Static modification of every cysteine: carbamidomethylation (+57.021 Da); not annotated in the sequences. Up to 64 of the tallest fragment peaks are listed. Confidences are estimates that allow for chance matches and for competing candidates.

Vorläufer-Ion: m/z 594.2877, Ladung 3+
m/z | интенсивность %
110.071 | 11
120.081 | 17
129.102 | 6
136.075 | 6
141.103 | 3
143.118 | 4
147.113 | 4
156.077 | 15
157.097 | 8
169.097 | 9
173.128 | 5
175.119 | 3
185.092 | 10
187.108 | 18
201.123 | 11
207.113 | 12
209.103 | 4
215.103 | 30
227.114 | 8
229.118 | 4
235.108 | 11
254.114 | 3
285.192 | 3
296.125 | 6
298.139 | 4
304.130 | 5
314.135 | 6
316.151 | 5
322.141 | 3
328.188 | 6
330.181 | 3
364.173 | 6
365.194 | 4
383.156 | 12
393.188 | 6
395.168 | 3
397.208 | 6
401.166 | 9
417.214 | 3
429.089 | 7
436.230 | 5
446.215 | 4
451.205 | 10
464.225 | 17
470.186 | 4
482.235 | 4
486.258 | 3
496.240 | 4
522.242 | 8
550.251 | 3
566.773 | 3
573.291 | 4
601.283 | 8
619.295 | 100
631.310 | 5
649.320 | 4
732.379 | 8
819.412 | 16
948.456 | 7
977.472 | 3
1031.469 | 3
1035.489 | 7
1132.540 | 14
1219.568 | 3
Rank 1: VDLSFSPSQ(+0.98)SLPASHAH (secure)
Modified residues: deamidation on Q9
Theoretical neutral mass: 1779.8428 Da
Share of listed intensity explained: 83%
Backbone bonds with an ion: 14 of 16
Organism: Homo sapiens
Observed mass: 1779.841 Da
What each peak is:
110.071 → imm H
120.081 → imm F
141.103 → internal PA-CO
156.077 → y1
157.097 → internal SP-CO
169.097 → internal PA
173.128 → internal LS-CO
185.092 → internal SP
187.108 → a2
201.123 → internal LS
207.113 → internal SF-CO
209.103 → y2-H2O
215.103 → b2
227.114 → y2
229.118 → internal DL
235.108 → internal SF
296.125 → internal PSQ(+0.98)-H2O
298.139 → internal DLS-H2O
304.130 → internal SFS-H2O
314.135 → internal PSQ(+0.98)
316.151 → internal DLS
322.141 → internal SFS
328.188 → b3
364.173 → y3
393.188 → internal PASH
397.208 → b4-H2O
401.166 → internal SPSQ(+0.98)
451.205 → y4
464.225 → internal PASHA
522.242 → y5
566.773 → y11 2+
601.283 → y6-H2O
619.295 → y6
631.310 → b6-H2O
649.320 → b6
732.379 → y7
819.412 → y8
948.456 → y9
1031.469 → b10-H2O
1035.489 → y10
1132.540 → y11
1219.568 → y12

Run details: Organism of origin: Homo sapiens. Recorded for this sample: clinical group: histologically normal; time: adult; material: monocytes; extract: SDS-PAGE gel protein fractionation; method: gel fractionation, LTQ Orbitrap Velos; fraction: 24. Fragmentation used: HCD.